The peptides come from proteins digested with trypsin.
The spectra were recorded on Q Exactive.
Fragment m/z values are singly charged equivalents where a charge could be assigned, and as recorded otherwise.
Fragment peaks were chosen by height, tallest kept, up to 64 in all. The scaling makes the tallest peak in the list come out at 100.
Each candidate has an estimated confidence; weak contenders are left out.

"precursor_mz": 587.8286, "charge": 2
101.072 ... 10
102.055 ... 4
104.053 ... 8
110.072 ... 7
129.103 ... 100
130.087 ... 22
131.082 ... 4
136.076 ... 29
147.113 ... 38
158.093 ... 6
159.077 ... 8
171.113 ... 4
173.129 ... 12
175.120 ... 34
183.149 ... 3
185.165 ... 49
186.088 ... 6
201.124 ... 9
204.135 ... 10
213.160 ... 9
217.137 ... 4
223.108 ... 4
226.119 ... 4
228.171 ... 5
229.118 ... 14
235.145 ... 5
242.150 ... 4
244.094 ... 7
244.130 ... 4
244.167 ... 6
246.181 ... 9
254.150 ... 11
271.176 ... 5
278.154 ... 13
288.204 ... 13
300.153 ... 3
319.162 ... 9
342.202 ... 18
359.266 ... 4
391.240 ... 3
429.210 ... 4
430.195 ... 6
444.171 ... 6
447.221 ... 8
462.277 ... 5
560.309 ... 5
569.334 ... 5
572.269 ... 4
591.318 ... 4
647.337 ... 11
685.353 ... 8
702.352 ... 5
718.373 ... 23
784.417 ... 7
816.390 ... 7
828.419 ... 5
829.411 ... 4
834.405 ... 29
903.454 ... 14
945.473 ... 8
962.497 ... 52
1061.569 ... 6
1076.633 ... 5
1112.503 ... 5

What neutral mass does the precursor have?
1173.643 Da, i.e. (m/z − 1.00728) × 2.

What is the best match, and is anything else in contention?
LVKDQEALMK
Estimated confidence: secure, 99%

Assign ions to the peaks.
immonium Q: 101.072
immonium E: 102.055
immonium M: 104.053
y1-H2O: 129.103
y1-NH3: 130.087
y1: 147.113
a2: 185.165
b2: 213.160
y2: 278.154
y3: 391.240
int(DQEA): 444.171
y4: 462.277
y5: 591.318
y6-NH3: 702.352
b7: 784.417
y7-H2O: 816.390
y7: 834.405
y8-NH3: 945.473
y8: 962.497
y9: 1061.569